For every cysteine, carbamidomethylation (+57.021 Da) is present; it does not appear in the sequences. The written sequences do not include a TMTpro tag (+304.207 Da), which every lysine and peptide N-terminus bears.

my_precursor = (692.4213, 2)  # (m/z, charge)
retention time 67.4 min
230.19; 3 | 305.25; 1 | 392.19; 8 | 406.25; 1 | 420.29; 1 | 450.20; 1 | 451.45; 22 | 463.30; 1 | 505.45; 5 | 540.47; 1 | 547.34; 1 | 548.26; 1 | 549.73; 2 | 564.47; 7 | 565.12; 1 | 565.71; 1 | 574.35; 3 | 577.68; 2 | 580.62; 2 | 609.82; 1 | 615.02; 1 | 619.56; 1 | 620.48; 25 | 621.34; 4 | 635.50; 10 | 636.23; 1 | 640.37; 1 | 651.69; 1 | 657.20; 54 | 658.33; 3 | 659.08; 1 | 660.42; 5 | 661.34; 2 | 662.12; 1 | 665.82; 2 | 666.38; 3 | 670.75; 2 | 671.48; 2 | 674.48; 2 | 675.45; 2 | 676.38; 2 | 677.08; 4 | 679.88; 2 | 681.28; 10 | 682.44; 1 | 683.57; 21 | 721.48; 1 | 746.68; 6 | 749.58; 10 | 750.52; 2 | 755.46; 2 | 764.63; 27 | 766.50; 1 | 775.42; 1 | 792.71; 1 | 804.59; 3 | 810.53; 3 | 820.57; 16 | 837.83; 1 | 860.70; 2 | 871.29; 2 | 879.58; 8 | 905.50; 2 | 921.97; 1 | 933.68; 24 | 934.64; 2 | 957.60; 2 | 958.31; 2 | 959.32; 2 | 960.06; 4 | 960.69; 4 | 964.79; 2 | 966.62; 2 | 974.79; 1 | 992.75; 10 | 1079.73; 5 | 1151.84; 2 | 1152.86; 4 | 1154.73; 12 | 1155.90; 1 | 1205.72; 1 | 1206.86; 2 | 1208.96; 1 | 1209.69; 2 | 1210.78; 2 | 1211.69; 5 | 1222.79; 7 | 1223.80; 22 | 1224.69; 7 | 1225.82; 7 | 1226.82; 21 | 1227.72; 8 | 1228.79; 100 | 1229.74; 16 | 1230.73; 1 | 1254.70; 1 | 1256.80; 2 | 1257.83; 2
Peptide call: SLDEALK
ID confidence: weak
Other contenders: SLDEAIK - weak
Measured neutral mass: 1382.828 Da
Peaks accounted for (top candidate): b1+ = 392.19 | y1+ = 451.45 | b2+ = 505.45 | y2+ = 564.47 | b3+ = 620.48 | b3+ isotope = 621.34 | y3+ = 635.50 | precursor-H2O++ = 683.57 | y4-H2O+ = 746.68 | b4+ = 749.58 | b4+ isotope = 750.52 | y4+ = 764.63 | b5+ = 820.57 | y5+ = 879.58 | b6+ = 933.68 | b6+ isotope = 934.64 | y6+ = 992.75

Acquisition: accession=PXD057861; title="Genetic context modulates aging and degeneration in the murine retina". Sample organism: Mus musculus. Conditions of this sample: material: retina; mixed conditions: nine mouse strains at 4, 12 and 18 months, both sexes, plus pooled carrier channel. The sample was digested using trypsin. Instrument: Orbitrap Eclipse (fragmentation by CID). Expect fragment mass errors of up to 0.5 m/z.